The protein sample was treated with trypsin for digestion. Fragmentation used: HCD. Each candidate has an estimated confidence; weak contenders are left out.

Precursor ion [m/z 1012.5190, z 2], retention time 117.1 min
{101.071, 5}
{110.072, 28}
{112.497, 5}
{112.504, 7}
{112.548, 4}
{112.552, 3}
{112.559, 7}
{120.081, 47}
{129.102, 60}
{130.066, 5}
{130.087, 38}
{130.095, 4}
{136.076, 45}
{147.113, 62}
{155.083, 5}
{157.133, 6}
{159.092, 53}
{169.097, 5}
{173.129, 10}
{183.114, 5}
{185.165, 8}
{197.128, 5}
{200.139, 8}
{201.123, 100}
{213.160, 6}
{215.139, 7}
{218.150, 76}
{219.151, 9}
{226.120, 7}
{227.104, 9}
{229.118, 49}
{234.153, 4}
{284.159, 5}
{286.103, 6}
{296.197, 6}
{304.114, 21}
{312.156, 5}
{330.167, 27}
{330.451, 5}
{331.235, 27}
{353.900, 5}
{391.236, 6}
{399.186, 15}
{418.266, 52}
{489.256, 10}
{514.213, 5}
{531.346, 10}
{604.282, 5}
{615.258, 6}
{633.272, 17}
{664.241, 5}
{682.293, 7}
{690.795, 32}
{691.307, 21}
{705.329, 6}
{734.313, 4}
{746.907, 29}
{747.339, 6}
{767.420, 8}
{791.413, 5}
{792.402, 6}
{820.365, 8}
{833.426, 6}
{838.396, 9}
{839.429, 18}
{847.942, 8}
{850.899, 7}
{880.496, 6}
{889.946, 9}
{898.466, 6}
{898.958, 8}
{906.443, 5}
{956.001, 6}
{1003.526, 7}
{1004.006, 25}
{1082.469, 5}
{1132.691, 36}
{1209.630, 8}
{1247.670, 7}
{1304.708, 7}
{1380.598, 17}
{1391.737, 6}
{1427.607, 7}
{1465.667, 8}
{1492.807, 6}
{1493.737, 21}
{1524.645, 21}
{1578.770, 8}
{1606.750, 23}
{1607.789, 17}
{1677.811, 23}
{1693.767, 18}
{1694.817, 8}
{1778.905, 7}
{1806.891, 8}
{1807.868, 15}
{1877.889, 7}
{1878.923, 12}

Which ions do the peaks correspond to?
147.113	y1+
218.150	y2+
331.235	y3+
418.266	y4+
531.346	y5+
1132.691	y10+
1304.708	y12+
1391.737	y13+
1492.807	y14+
746.907	y14++
847.942	y16++
898.466	y17++
229.118	b2+
330.167	b3+
633.272	b6+
1380.598	b13+
690.795	b13++
747.339	b14++
1606.750	b15+
1806.891	b17+
1877.889	b18+
129.102	y1-H2O+
130.087	y1-NH3+
200.139	y2-H2O+
1677.811	y16-NH3+
839.429	y16-NH3++
1778.905	y17-NH3+
889.946	y17-NH3++
312.156	b3-H2O+
399.186	b4-H2O+
514.213	b5-H2O+
615.258	b6-H2O+
682.293	b13-NH3++
838.396	b16-H2O++
201.123	a2+
1578.770	a15+
1003.526	p-H2O++
1004.006	p-NH3++
197.128	internal-IT-H2O
215.139	internal-IT
286.103	internal-TSD-H2O
304.114	internal-TSD
489.256	internal-FRNA
120.081	imm(F)

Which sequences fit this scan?
DITSDTSGDFRNALLSLAK
ID confidence: almost certain, 99%

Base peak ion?
You are looking at a2+ at m/z 201.123, which corresponds to the first 2 residues (DI), charge 1+, minus CO.